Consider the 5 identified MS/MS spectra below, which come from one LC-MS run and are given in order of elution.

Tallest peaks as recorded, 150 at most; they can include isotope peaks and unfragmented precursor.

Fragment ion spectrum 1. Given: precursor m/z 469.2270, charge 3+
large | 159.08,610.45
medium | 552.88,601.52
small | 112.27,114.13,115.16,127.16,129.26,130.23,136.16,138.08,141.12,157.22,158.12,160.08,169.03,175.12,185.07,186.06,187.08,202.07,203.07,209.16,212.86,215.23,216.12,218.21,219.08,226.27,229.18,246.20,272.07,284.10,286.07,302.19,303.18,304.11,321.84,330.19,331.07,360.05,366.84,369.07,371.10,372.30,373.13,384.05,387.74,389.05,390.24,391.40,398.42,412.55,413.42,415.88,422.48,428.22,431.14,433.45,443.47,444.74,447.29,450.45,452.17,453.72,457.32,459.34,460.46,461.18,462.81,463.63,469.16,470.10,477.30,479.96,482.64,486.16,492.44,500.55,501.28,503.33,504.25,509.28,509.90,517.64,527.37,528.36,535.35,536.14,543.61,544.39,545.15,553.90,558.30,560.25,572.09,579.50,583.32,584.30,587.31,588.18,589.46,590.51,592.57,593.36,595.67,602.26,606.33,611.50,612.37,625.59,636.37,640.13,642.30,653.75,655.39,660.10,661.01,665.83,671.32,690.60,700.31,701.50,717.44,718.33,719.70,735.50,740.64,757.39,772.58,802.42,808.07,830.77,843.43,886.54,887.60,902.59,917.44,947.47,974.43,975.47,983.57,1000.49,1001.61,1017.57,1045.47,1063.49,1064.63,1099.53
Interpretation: SVDSNEDRLSGAR - 99%
Calculated mass: 1404.6593 Da
Share of listed intensity explained: 68%
Backbone bonds with an ion: 7 of 12
Protein: Response regulator (BK022_19135, A0A1S1P2M2)
Observed mass: 1404.659 Da
Annotated peaks: 175.12 = y1 +R, 390.24 = y4 +SGA, 330.19 = y6^2+ +RL, 387.74 = y7^2+ +D, 552.88 = y10^2+ +SNE, 610.45 = y11^2+ +D, 660.10 = y12^2+ +V, 187.08 = b2 +SV, 601.52 = y11-H2O^2+, 159.08 = a2, 391.40 = y4 iso1

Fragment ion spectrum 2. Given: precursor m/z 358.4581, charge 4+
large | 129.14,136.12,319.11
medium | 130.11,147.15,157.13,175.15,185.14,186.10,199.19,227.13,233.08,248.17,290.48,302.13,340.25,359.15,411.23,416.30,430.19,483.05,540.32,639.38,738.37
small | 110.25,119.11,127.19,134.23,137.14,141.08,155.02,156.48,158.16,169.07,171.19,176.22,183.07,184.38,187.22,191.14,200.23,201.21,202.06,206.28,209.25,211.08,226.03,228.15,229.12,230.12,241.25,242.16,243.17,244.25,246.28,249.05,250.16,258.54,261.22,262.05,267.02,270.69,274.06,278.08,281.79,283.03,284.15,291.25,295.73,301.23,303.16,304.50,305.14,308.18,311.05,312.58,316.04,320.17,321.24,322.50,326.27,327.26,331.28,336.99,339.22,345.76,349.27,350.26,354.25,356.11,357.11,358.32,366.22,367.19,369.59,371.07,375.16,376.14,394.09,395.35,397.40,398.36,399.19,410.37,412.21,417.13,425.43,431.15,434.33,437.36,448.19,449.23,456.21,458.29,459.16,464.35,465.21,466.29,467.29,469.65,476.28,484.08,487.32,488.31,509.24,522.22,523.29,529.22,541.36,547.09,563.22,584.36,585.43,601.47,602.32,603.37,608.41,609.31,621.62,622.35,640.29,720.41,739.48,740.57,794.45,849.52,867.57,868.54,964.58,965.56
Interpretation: LAPGKPEVVEHVR - 99%
Calculated mass: 1429.8041 Da
Share of listed intensity explained: 24%
Backbone bonds with an ion: 9 of 12
Observed mass: 1429.803 Da
Annotated peaks: 175.15 = y1 +R, 411.23 = y3 +HV, 206.28 = y3^2+, 540.32 = y4 +E, 639.38 = y5 +V, 738.37 = y6 +V, 867.57 = y7 +E, 964.58 = y8 +P, 483.05 = y8^2+, 185.14 = b2 +LA, 339.22 = b4 +PG, 467.29 = b5 +K, 157.13 = a2 or y1-H2O, 412.21 = y3 iso1, 541.36 = y4 iso1, 640.29 = y5 iso1, 739.48 = y6 iso1, 868.54 = y7 iso1, 965.56 = y8 iso1

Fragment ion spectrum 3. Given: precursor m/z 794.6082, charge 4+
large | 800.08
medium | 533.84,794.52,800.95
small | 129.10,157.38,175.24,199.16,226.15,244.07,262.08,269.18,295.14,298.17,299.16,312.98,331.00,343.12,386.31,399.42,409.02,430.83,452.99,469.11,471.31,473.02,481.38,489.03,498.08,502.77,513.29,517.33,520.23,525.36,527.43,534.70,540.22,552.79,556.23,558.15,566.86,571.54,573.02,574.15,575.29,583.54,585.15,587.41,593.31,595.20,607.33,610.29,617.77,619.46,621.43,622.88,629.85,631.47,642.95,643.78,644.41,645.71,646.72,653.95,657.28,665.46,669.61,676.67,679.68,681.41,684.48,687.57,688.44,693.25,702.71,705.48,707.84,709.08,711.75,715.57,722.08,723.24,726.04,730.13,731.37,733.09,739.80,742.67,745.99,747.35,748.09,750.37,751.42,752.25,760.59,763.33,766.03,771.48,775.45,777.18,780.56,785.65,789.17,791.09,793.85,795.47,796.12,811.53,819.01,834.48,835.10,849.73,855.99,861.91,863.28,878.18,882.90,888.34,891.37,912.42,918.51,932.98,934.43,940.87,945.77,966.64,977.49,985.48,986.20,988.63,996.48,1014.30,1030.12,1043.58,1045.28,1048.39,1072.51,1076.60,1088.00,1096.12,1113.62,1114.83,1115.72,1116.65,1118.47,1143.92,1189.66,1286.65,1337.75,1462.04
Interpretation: GDAMKAGEMGGGSGNTGVPGASPAAEGNKNQDSR - 99%
Calculated mass: 3174.4055 Da
Share of listed intensity explained: 30%
Backbone bonds with an ion: 8 of 33
Observed mass: 3174.404 Da
Annotated peaks: 175.24 = y1 +R, 262.08 = y2 +S, 918.51 = y8, 1118.47 = y10 +AE, 1286.65 = y12 +PA, 800.08 = y16^2+, 533.84 = y16^3+, 878.18 = y18^2+ +GV, 631.47 = b7, 226.15 = b3-H2O, 556.23 = b6-H2O

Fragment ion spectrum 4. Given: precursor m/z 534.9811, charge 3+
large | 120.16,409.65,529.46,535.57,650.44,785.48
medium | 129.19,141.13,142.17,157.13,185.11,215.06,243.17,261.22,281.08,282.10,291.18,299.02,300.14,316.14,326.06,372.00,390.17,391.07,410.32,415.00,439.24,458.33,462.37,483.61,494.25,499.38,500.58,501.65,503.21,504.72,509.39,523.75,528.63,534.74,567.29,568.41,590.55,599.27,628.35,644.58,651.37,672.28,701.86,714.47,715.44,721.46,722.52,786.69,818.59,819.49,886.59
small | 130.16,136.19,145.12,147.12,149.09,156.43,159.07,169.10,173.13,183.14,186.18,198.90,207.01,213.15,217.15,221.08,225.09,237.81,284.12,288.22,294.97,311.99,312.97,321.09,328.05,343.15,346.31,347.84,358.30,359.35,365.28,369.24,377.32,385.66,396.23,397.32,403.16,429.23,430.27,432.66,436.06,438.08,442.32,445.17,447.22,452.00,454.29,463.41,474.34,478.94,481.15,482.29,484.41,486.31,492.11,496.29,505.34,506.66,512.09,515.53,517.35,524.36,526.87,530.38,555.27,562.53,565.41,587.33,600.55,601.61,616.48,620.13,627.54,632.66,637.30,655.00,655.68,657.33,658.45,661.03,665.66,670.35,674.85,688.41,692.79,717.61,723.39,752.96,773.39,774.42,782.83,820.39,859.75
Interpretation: KPIDIFAPAFIVSGK - 99%
Calculated mass: 1601.9181 Da
Share of listed intensity explained: 21%
Backbone bonds with an ion: 9 of 14
Protein: Uncharacterized protein (KEC54_00220, A0AAX3WF49)
Observed mass: 1601.921 Da
Annotated peaks: 147.12 = y1 +K, 291.18 = y3 +SG, 390.17 = y4 +V, 650.44 = y6 +FI, 721.46 = y7 +A, 818.59 = y8 +P, 409.65 = y8^2+, 454.29 = b4, 567.29 = b5 +I, 714.47 = b6 +F, 785.48 = b7 +A, 120.16 = imm(F), 568.41 = b5 iso1, 651.37 = y6 iso1, 722.52 = y7 iso1, 819.49 = y8 iso1

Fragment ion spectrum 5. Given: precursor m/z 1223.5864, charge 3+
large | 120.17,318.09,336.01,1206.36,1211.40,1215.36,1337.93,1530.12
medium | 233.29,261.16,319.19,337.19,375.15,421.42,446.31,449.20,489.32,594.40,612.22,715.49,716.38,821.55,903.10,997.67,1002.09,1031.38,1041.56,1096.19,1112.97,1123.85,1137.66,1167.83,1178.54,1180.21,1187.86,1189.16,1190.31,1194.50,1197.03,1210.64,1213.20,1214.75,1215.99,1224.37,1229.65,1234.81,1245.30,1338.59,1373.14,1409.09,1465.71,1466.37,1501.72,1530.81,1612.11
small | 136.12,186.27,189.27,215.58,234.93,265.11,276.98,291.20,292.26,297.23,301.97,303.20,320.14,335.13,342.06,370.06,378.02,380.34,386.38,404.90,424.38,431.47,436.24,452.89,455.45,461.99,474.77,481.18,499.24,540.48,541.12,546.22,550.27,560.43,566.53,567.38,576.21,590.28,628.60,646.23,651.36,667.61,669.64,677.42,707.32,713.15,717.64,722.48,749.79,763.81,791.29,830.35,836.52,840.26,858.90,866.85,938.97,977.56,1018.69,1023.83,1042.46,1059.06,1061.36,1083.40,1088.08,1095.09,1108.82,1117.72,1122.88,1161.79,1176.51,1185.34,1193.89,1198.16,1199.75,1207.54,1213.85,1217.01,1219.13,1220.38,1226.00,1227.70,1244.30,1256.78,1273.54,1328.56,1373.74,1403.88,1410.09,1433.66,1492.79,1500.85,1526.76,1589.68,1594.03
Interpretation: TSFLYGANAAWIEELQAAYARDPNSVDPEWQR - 90%
Calculated mass: 3667.7332 Da
Share of listed intensity explained: 19%
Backbone bonds with an ion: 13 of 31
Observed mass: 3667.737 Da
Annotated peaks: 489.32 = y3 +WQR, 715.49 = y5 +PE, 830.35 = y6 +D, 1227.70 = y10, 749.79 = y12^2+ +RD, 1002.09 = y17^2+, 1187.86 = y20^2+ +EEL, 1244.30 = y21^2+ +I, 1500.85 = y26^2+, 189.27 = b2 +TS, 336.01 = b3 +F, 449.20 = b4 +L, 612.22 = b5 +Y, 318.09 = b3-H2O, 651.36 = b6-H2O, 120.17 = imm(F), 136.12 = imm(Y)

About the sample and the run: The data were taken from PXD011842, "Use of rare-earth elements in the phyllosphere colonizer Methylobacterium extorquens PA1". Origin (species): Methylorubrum extorquens PA1. The peptides result from digestion with trypsin. Acquisition details: instrument Orbitrap Fusion, fragmentation HCD. Fragments were measured at unit resolution, so match them within 0.5 m/z.